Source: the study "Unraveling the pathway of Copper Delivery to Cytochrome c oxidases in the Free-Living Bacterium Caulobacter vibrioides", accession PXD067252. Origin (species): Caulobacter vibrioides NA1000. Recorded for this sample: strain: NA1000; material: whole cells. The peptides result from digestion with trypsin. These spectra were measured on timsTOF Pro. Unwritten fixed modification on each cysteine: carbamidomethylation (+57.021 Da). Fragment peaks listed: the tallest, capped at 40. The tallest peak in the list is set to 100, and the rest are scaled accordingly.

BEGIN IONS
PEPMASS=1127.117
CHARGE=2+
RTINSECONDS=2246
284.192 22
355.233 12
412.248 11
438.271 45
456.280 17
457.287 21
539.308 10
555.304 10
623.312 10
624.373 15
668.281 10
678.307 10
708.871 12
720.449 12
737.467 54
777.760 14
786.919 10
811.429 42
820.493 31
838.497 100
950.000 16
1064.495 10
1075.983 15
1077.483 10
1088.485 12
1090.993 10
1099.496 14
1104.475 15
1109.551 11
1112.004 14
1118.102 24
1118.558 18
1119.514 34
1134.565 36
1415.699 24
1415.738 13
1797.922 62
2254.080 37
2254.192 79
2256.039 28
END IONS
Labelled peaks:
y7: 811.429
y10: 1134.565
y13: 1415.699
y17: 1797.922
y18²⁺: 950.000
b3: 284.192
b4: 355.233
b5: 456.280
b7: 624.373
b8: 737.467
b9: 838.497
b5-H2O: 438.271
b9-H2O: 820.493
p-H2O²⁺: 1118.102
int(PEPPQE): 678.307
Best match: AVLATPAITPPSPPEPPQEVNK (confidence 90%)
Mods: none; Monoisotopic mass: 2252.2052 Da; Explained intensity: 54%; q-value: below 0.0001; Source protein: Type IV secretory pathway, VirB9 channel protein (CCNA_02503, A0A0H3CCA3); Position in protein: 135-156; Taxon: Caulobacter vibrioides; Measured neutral mass: 2252.219 Da; Order not fixed by the main ion series: A1-L3, P6-A7, P10-S12, P13-E15, P16-K22